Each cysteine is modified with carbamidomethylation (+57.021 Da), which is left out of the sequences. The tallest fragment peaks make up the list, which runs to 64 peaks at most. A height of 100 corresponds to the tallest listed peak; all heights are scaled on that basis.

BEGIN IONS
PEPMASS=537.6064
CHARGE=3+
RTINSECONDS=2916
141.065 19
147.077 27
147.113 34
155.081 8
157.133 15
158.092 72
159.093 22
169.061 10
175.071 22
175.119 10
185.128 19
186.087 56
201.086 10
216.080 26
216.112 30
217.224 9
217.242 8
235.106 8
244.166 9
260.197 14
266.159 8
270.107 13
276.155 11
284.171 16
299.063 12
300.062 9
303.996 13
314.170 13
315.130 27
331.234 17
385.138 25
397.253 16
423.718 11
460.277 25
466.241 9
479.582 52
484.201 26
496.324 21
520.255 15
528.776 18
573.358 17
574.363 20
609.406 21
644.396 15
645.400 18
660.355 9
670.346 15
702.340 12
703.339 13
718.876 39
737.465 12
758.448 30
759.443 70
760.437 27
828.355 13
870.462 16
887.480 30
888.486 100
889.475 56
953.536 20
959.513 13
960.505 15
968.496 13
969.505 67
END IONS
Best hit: SSPGDDVSEQLVIHK
Chance of being right: 0.99
Other candidates: none in contention
Modifications: none; Theoretical neutral mass: 1609.7948 Da; Precursor mass error: +1.6 ppm; Explained intensity: 21%; Bond coverage: 9 of 14; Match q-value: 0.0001; Protein: Ankyrin 2 (ANK2, A0AAA9T728); Location: 2843-2857; Stretches of unproven order: G4-V7, S8-E9
Labelled peaks: 147.113 (y1+ +K), 284.171 (y2+ +H), 397.253 (y3+ +I), 496.324 (y4+ +V), 609.406 (y5+ +L), 737.465 (y6+ +Q), 953.536 (y8+ +SE), 670.346 (y12++), 718.876 (y13++ +P), 479.582 (y13+++), 175.071 (b2+ +SS), 266.159 (y2-H2O+), 147.077 (a2+)
Likely interfering peptide: NAENAIEALK (2+, m/z 536.79): 186.087 (b2+), 260.197 (y2+), 315.130 (b3+), 331.234 (y3+), 460.277 (y4+), 573.358 (y5+), 644.396 (y6+), 887.480 (y8+)

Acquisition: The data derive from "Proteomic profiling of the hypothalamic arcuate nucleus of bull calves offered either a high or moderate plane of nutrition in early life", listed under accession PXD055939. The sample comes from Bos taurus. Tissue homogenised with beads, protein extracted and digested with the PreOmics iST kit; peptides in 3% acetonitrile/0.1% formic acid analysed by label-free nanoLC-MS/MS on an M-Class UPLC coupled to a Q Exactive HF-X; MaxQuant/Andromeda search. The protease used was trypsin. Acquired with HCD fragmentation.